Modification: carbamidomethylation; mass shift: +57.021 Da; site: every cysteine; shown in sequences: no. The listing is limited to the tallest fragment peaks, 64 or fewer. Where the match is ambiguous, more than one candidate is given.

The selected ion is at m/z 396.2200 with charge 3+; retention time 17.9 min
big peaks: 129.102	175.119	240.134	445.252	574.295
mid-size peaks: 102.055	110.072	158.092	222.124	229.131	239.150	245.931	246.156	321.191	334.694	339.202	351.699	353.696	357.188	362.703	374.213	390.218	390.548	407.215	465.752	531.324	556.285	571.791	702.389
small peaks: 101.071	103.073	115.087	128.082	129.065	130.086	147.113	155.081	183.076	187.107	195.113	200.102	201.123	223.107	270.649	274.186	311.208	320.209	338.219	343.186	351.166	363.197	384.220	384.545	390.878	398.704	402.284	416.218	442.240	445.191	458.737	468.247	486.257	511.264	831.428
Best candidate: QKVEKEAQAR
Assignment confidence: fairly high, 90%
Modified residues: none; Molecular formula: C49H87N17O17; Intensity explained: 58%; Bonds covered: 8 of 9; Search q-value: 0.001; Order not shown by the fragments: Q1-K2
Fragment matches: y4 at 445.252, b2-NH3 at 240.134, y5 at 574.295, y1 at 175.119, parent-NH3^3 at 390.548, y3 at 374.213, y2 at 246.156, b2-H2O at 239.150, parent-H2O^3 at 390.218, y7-H2O^2 at 407.215, y6 at 702.389, y6^2 at 351.699, b3-NH3 at 339.202, y5-H2O at 556.285, imm(E) at 102.055, y8^2 at 465.752, y3-NH3 at 357.188, y1-NH3 at 158.092, b6-H2O^2 at 362.703, y2-NH3 at 229.131, y6-NH3^2 at 343.186, b4-NH3 at 468.247, int AQ at 200.102, b3-H2O at 338.219, y7 at 831.428, y7^2 at 416.218, a1 at 101.071, b6-NH3^2 at 363.197, int VEKE at 486.257

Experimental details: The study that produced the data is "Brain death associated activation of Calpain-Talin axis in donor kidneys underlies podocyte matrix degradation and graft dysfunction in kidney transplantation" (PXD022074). Species sampled: Homo sapiens. Conditions of this sample: run type: fraction series; material: kidney cortex biopsy, pooled; fraction: gel slice 12. enzyme=trypsin. Instrument | Q Exactive HF.